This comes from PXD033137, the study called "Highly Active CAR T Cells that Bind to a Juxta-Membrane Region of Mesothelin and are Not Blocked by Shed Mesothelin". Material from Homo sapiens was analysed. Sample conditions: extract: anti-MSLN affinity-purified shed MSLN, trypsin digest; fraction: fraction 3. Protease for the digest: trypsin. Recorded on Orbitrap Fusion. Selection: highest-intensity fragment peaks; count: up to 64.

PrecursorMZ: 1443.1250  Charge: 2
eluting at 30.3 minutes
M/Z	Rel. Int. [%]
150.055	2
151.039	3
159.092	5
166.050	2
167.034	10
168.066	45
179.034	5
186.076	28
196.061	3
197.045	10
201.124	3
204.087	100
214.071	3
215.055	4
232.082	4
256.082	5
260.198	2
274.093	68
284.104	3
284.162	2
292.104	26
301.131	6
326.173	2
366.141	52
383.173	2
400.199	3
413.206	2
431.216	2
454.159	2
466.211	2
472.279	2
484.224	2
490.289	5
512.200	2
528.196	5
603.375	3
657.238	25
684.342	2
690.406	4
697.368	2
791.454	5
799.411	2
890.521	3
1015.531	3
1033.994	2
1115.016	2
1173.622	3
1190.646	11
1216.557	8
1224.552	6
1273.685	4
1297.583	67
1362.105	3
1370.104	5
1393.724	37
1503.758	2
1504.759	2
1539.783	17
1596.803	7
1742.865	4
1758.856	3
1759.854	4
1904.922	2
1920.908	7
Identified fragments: HexNAc oxonium (204.087); NeuAc-H2O oxonium (274.093); HexHexNAc oxonium (366.141); HexNAc-2H2O oxonium (168.066); Y1 (1393.724); HexNAc-H2O oxonium (186.076); NeuAc oxonium (292.104); HexHexNAcNeuAc oxonium (657.238); Y1+Fuc (1539.783); Y0 (1190.646); Y4 (1920.908); Y2 (1596.803); b2 (301.131); Imm-W (159.092); y7 (791.454); Hex2HexNAc oxonium (528.196); y4 (490.289); y6 (690.406); Y3 iso1 (1759.854); Y2+Fuc (1742.865); Y3 (1758.856); b3 (400.199); b2-NH3 (284.104); y5 (603.375); int VT (201.124); y8 (890.521); b4-NH3 (484.224); y4-H2O (472.279); y2 (260.198); int TSLE (431.216); b3-NH3 (383.173); Y1++ (697.368); b6-NH3 (684.342); HexHexNAcFuc oxonium (512.200)
Putative peptide: WN(HexNAc3Hex4Fuc1NeuAc1)VTSLETLK
Certainty: highly likely, 90%
Theoretical neutral mass: 2884.2370 Da
Precursor mass error: -0.5 ppm
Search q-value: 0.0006
From protein: Mesothelin (MSLN, Q13421)
Taxon: Homo sapiens
Order not shown by the fragments: W1-N2, E7-T8, L9-K10